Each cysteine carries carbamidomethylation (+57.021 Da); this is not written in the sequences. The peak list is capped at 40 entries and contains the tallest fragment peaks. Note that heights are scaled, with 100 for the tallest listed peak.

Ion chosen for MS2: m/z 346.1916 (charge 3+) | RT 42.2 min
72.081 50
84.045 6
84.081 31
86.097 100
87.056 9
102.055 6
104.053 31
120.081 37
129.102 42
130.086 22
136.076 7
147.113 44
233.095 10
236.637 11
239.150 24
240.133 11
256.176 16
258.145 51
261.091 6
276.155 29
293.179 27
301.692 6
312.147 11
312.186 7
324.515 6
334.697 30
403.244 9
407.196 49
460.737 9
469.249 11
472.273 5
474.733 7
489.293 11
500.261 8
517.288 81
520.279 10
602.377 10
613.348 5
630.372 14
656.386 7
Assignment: VRFNLMEK (99%)
Mods: none
Precursor mass error: -0.5 ppm
Intensity explained: 84%
Cleavages seen: 7 of 7
Protein match: Splicing factor 3B subunit 5 (SF3B5, Q9BWJ5)
Protein positions: 64-71
Taxon: Homo sapiens
Assigned peaks: {"72.081": "imm. V", "84.045": "imm. E-H2O", "84.081": "imm. K-NH3", "86.097": "imm. L/I", "87.056": "imm. N", "102.055": "imm. E", "104.053": "imm. M", "120.081": "b2-NH3++", "129.102": "y1-H2O", "130.086": "y1-NH3", "147.113": "y1", "233.095": "internal ME-CO", "239.150": "b2-NH3", "256.176": "b2", "258.145": "y2-H2O", "261.091": "internal ME", "276.155": "y2", "403.244": "b3", "407.196": "y3", "460.737": "y7-NH3++", "469.249": "y7++", "489.293": "a4", "500.261": "b4-NH3", "517.288": "b4", "520.279": "y4", "602.377": "a5", "613.348": "b5-NH3", "630.372": "b5"}

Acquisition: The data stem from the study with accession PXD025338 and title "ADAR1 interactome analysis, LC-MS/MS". The sample analysed here came from Homo sapiens. Recorded for this sample: strain: HEK-293T; material: cells. Enzymatic digestion was performed using trypsin. Measured on Q Exactive (HCD).